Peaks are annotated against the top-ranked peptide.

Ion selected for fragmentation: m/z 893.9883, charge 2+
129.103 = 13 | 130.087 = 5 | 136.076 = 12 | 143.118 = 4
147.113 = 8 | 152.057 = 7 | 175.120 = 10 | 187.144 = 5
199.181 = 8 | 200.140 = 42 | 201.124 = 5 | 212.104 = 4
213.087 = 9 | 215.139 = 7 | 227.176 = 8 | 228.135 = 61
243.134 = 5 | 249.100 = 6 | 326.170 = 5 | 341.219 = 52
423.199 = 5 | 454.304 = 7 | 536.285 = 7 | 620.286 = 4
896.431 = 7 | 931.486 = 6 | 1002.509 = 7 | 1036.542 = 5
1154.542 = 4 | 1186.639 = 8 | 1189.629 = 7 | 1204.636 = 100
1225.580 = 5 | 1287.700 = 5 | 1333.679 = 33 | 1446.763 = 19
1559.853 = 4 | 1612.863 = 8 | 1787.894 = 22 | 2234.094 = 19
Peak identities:
136.076 → Y immonium
175.120 → y1
199.181 → internal LL-CO
200.140 → a2
215.139 → internal IE-CO
227.176 → internal LL
228.135 → b2
243.134 → internal IE
341.219 → b3
454.304 → b4
1036.542 → y9
1204.636 → y11
1333.679 → y12
1446.763 → y13
1559.853 → y14
1612.863 → b15
Rank 1: [+57.0215]-GLLIEPAANSYLLAER
Conf.: weak, 40%
Close rivals: none of these, weak, 60%

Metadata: Organism: Mus musculus. Sample details: strain: NOD; material: pancreatic islets. The digesting enzyme was trypsin. The measurements were made on timsTOF. Multiply charged fragments may be listed at their singly charged m/z, since the data were charge-deconvoluted.